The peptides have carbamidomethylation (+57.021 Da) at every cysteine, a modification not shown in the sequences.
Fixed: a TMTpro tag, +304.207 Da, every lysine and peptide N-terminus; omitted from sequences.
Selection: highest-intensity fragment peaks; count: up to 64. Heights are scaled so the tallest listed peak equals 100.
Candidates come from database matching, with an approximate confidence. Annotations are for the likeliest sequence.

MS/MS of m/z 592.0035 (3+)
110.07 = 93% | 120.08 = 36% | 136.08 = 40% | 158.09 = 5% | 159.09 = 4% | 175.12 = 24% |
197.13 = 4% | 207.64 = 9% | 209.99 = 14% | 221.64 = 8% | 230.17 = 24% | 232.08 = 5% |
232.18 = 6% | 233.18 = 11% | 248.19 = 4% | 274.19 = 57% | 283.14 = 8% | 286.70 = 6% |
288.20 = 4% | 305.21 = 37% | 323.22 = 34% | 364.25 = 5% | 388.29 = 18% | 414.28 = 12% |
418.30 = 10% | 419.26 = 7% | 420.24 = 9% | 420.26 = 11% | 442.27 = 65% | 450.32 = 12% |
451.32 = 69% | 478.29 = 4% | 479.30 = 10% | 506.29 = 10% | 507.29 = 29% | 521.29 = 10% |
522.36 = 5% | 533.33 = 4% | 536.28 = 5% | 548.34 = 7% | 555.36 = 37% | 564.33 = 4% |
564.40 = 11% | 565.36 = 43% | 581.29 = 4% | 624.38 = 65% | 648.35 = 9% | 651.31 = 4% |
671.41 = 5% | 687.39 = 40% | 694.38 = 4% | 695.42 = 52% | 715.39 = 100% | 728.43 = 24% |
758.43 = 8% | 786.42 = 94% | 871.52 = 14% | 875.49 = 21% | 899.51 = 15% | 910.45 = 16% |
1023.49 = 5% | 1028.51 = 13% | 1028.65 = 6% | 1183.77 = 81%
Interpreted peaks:
mz,ion
451.32,y1 +K
565.36,y2 +N
728.43,y3 +Y
875.49,y4 +F
442.27,b1 +H
221.64,b1^2
555.36,b2 +L
715.39,b3 +C
786.42,b4 +A
899.51,b5 +I
548.34,y2-NH3
414.28,a1
687.39,a3
758.43,a4
871.52,a5
232.08,int CA
110.07,immonium H
120.08,immonium F
136.08,immonium Y
305.21,intact tag
Proposed peptides:
- HLCAIFYNK (confidence 0.99)
Mods: only the fixed ones
Chemical formula: C70[13C]14H130N16[15N]4O19S
Monoisotopic mass: 1772.9893 Da
Backbone bonds with an ion: 8 of 8
Neutral mass: 1772.989 Da

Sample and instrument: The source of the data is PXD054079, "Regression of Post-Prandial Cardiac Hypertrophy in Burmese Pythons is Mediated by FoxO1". Species: Python bivittatus. Experimental condition: material: heart ventricle tissue; mixed: pooled feeding timepoints (TMT multiplex). Proteins were subjected to digestion with trypsin. The measurements were made on Q Exactive HF-X. Where isotope peaks gave a fragment's charge, it was converted to its singly charged m/z.